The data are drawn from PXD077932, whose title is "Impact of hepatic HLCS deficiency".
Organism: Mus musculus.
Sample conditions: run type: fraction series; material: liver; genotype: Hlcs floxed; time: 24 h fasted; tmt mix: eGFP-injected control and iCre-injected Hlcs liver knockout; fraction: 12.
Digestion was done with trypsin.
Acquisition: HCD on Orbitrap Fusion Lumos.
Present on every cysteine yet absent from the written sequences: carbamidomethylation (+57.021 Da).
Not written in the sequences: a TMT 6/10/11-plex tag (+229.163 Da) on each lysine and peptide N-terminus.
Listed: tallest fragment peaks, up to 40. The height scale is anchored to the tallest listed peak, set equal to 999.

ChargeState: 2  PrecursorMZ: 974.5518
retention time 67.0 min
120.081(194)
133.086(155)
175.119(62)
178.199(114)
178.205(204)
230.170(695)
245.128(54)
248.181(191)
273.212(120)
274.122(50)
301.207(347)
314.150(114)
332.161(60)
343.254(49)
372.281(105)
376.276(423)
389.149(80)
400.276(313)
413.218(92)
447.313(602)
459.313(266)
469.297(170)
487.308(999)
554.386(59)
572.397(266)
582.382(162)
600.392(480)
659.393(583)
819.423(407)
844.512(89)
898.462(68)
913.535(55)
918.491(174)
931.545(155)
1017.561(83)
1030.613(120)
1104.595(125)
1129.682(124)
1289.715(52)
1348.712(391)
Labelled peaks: y1 = 376.28, y2 = 447.31, y4 = 659.39, y5 = 819.42, y6 = 918.49, y7 = 1017.56, y8 = 1104.60, y10 = 1348.71, b1 = 301.21, b2 = 400.28, b3 = 487.31, b4 = 600.39, b6 = 844.51, b7 = 931.55, b8 = 1030.61, b9 = 1129.68, b10 = 1289.72, b3-H2O = 469.30, b4-H2O = 582.38, b7-H2O = 913.54, a1 = 273.21, a2 = 372.28, a3 = 459.31, a4 = 572.40, int. PF = 245.13, int. PFS-H2O = 314.15, int. PFS = 332.16, immonium F = 120.08, intact tag = 230.17
Likeliest peptide: AVSLPFSVVCPDAK 99%
Modified residues: only the fixed ones
Calculated monoisotopic mass: 1947.0905 Da
Error: -0.8 ppm
Explained intensity: 87%
Bond coverage: 11 of 13
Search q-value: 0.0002
Source protein: Progranulin (Grn, P28798)
Organism: Mus musculus
Neutral mass: 1947.089 Da
Order not fixed by the main ion series: P5-F6, P11-D12